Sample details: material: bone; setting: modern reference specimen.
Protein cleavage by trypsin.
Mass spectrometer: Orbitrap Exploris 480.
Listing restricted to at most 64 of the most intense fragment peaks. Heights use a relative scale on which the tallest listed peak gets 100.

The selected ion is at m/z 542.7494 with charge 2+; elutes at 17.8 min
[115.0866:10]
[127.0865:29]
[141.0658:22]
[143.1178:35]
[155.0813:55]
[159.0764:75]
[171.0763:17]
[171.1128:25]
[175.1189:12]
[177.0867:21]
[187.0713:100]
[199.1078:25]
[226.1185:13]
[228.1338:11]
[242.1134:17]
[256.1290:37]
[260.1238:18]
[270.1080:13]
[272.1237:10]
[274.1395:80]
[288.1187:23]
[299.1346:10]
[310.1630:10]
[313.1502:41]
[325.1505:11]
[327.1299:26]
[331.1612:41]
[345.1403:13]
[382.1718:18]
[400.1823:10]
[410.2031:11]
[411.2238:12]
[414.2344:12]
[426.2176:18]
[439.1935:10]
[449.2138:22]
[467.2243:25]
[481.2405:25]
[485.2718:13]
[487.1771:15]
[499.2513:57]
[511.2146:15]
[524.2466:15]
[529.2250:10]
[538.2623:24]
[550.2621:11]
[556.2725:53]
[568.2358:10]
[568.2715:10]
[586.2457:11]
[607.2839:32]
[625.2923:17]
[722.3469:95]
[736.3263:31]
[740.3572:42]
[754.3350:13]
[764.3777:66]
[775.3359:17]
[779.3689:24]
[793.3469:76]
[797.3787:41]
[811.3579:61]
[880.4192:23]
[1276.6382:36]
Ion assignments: 187.0713 -> b2 | 722.3469 -> y9-H2O | 274.1395 -> y3 | 793.3469 -> b10-H2O | 159.0764 -> a2 | 811.3579 -> b10 | 499.2513 -> y6 | 155.0813 -> internal GP | 556.2725 -> y7 | 740.3572 -> y9 | 331.1612 -> y4 | 797.3787 -> y10 | 313.1502 -> y4-H2O | 256.1290 -> y3-H2O | 736.3263 -> b9-H2O | 127.0865 -> internal GP-CO | 327.1299 -> b4-H2O | 481.2405 -> y6-H2O | 199.1078 -> internal PT | 467.2243 -> internal PSGPAG | 171.1128 -> internal PT-CO | 538.2623 -> y7-H2O | 779.3689 -> y10-H2O | 880.4192 -> y11-H2O | 288.1187 -> b3 | 177.0867 -> y2 | 260.1238 -> a3 | 242.1134 -> internal GPS | 625.2923 -> y8-H2O | 511.2146 -> b6-H2O | 226.1185 -> internal GPA | 345.1403 -> b4 | 754.3350 -> b9 | 270.1080 -> b3-H2O | 586.2457 -> b7 | 410.2031 -> internal PSGPA | 568.2358 -> b7-H2O | 529.2250 -> b6 | 299.1346 -> internal GPSG
Interpretation: GETGPSGPAGPTG (very high)
Mods: none
Formula: C44H69N13O19
Calculated monoisotopic mass: 1083.4833 Da
Precursor error: +0.9 ppm
Share of listed intensity explained: 74%
Measured neutral mass: 1083.484 Da
Order not fixed by the main ion series: G1-E2, P5-S6, P8-A9, T12-G13